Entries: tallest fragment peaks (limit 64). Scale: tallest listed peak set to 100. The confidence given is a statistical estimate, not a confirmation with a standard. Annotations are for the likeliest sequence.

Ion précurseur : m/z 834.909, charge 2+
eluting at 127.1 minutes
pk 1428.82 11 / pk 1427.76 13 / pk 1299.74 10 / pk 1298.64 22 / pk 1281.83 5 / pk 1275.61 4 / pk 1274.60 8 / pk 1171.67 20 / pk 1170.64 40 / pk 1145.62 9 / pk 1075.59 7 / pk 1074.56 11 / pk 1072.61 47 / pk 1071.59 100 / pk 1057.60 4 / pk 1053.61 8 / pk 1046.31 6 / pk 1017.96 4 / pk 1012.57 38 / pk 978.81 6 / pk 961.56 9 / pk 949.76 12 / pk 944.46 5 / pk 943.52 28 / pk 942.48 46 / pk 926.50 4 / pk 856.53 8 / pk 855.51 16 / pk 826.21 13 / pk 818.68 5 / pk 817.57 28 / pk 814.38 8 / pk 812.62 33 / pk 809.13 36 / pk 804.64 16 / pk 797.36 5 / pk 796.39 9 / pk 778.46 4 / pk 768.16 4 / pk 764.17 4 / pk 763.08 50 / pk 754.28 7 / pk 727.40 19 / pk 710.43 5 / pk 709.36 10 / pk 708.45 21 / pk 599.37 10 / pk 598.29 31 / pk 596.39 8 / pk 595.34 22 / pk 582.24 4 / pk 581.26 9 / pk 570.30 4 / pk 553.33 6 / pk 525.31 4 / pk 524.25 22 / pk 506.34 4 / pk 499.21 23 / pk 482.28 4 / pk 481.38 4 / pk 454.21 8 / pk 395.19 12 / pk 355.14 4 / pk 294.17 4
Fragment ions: 294.17 y2 | 395.19 y3 | 481.38 b4-H2O | 482.28 b4-NH3 | 499.21 b4 | 506.34 y4-H2O | 524.25 y4 | 525.31 y4 M+1 | 570.30 a5 | 581.26 b5-NH3 | 582.24 b5-NH3 M+1 | 595.34 y5 | 596.39 y5 M+1 | 598.29 b5 | 599.37 b5 M+1 | 708.45 y6 | 727.40 b6 | 763.08 y13++ | 796.39 b7-H2O | 814.38 b7 | 826.21 parent-H2O++ | 855.51 y7 | 856.53 y7 M+1 | 942.48 y8 | 943.52 y8 M+1 | 961.56 b8 | 1053.61 y9-H2O | 1057.60 b9-NH3 | 1071.59 y9 | 1072.61 y9 M+1 | 1074.56 b9 | 1075.59 b9 M+1 | 1145.62 b10 | 1170.64 y10 | 1171.67 y10 M+1 | 1274.60 b11 | 1275.61 b11 M+1 | 1298.64 y11 | 1299.74 y11 M+1 | 1427.76 y12 | 1428.82 y12 M+1
Suggested sequence: (+57.02)-SPEQVESFLAETFK, more likely than not
Observed mass: 1667.803 Da

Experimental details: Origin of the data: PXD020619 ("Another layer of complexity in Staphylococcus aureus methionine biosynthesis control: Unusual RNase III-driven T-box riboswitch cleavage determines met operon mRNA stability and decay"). Sample source (organism): Staphylococcus aureus subsp. aureus str. Newman. The sample: strain: Newman; material: cells; medium: chemically defined medium without methionine; treatment: methionine addition after methionine deprivation; dose: 10 mM methionine; time: 60 min after methionine addition; method: Orbitrap Elite, label-free. The digestion used trypsin. The experiment used CID for fragmentation. Fragment m/z values are accurate only to about 0.5.